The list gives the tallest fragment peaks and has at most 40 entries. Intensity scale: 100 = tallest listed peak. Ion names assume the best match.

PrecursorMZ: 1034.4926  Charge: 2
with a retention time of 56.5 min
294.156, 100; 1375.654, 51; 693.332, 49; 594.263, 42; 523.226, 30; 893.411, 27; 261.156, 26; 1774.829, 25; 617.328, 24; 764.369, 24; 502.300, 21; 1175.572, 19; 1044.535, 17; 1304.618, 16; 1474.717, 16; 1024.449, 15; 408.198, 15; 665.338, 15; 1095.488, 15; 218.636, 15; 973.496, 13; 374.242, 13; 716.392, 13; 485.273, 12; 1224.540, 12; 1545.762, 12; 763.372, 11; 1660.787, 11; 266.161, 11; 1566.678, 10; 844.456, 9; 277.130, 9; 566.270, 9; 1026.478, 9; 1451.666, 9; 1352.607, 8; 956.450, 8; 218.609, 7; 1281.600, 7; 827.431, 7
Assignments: 261.156 y2+ +NK, 374.242 y3+ +L, 502.300 y4+ +Q, 617.328 y5+ +D, 716.392 y6+ +V, 844.456 y7+ +Q, 973.496 y8+ +E, 1044.535 y9+ +A, 1175.572 y10+ +M, 1304.618 y11+ +E, 1375.654 y12+ +A, 1474.717 y13+ +V, 1545.762 y14+ +A, 1660.787 y15+ +D, 1774.829 y16+ +N, 956.450 y17++ +H, 294.156 b2+ +(fo)-KH, 408.198 b3+ +N, 523.226 b4+ +D, 594.263 b5+ +A, 693.332 b6+ +V, 764.369 b7+ +A, 893.411 b8+ +E, 1024.449 b9+ +M, 1095.488 b10+ +A, 1224.540 b11+ +E, 1352.607 b12+ +Q, 1451.666 b13+ +V, 1566.678 b14+ +D, 485.273 y4-NH3+, 827.431 y7-NH3+, 277.130 b2-NH3+, 266.161 a2+, 566.270 a5+, 665.338 a6+
Best match: (fo)-KHNDAVAEMAEQVDQLNK
Confidence in the match: 90%
Other possibilities: none in contention
Formula: C85H138N26O32S; Precursor mass error: +0.7 ppm; Matched intensity: 94%; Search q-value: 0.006; Measured neutral mass: 2066.971 Da; Residues the ladder does not order: N17-K18

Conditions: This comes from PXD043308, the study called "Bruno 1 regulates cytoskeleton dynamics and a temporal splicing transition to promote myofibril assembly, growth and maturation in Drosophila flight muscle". The analysed material came from Drosophila melanogaster. Sample conditions: material: flight muscle. Protease: trypsin. The measurements used Q Exactive HF as the mass spectrometer and HCD for fragmentation.